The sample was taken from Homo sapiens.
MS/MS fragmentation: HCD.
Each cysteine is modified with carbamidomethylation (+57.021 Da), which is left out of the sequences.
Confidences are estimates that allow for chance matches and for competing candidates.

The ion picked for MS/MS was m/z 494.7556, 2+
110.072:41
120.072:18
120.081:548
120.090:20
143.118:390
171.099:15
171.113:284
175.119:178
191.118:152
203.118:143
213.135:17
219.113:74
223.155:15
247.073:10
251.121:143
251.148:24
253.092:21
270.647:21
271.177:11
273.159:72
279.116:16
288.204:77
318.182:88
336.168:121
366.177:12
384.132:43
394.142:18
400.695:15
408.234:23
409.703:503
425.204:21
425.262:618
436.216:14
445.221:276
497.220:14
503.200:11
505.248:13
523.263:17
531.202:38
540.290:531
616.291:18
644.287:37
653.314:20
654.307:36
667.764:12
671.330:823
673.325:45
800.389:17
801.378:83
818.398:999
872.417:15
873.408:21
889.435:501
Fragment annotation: 175.119 (y1 +R); 288.204 (y2 +I); 425.262 (y3 +H); 540.290 (y4 +D); 270.647 (y4^2); 671.330 (y5 +M); 336.168 (y5^2); 818.398 (y6 +F); 409.703 (y6^2); 889.435 (y7 +A); 445.221 (y7^2); 171.113 (b2 +VA); 318.182 (b3 +F); 271.177 (y2-NH3); 408.234 (y3-NH3); 523.263 (y4-NH3); 653.314 (y5-H2O); 654.307 (y5-NH3); 800.389 (y6-H2O); 801.378 (y6-NH3); 400.695 (y6-H2O^2); 872.417 (y7-NH3); 436.216 (y7-H2O^2); 143.118 (a2); 191.118 (internal-AF-CO); 219.113 (internal-AF); 223.155 (internal-HI-CO); 247.073 (internal-MD); 251.121 (internal-FM-CO); 251.148 (internal-HI); 253.092 (internal-DH); 279.116 (internal-FM); 366.177 (internal-DHI); 384.132 (internal-MDH); 394.142 (internal-FMD); 497.220 (internal-MDHI); 531.202 (internal-FMDH); 110.072 (Imm-H); 120.081 (Imm-F)
First choice: VAFMDHIR (0.99)
Molecular formula: C44H69N13O11S; Mass error: +0.6 ppm; Share of listed intensity explained: 94%; Cleavages seen: 7 of 7; Measured neutral mass: 987.497 Da; Stretches of unproven order: none